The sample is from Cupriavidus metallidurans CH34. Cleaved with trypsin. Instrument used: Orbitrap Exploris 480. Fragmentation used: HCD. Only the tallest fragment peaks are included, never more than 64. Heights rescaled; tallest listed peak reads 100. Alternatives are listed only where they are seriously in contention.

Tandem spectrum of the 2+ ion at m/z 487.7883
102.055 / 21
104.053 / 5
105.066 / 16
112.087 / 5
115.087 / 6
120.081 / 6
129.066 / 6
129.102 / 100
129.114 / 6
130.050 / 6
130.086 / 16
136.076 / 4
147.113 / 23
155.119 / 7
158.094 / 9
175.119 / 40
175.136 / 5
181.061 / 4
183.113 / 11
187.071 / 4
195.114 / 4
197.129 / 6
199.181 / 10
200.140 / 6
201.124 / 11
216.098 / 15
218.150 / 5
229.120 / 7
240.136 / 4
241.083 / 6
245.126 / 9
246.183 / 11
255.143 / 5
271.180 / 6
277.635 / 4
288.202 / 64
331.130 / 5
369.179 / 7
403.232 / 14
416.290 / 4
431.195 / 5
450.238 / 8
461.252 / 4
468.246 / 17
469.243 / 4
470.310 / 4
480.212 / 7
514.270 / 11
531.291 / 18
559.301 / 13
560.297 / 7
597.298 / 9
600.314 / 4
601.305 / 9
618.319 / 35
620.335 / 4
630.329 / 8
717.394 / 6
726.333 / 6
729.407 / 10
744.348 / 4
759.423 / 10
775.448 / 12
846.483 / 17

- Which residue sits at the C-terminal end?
  K (lysine).

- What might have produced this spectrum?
  KAMIDAVVK (99%)

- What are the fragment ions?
  129.102: y1-H2O
147.113: y1
846.483: y8
130.086: y1-NH3
559.301: b5
775.448: y7
183.113: b2-NH3
246.183: y2
729.407: b7
630.329: b6
200.140: b2
104.053: M immonium
416.290: y4

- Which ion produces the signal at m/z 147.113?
  Identity of m/z 147.113: y1 - the last residue (K), charge 1+.

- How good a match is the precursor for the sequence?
  Referenced to the computed m/z of 487.7888, the error is -1.0 ppm.

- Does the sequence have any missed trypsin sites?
  1, after K1.

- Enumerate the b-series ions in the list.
  b2, b5, b6 and b7.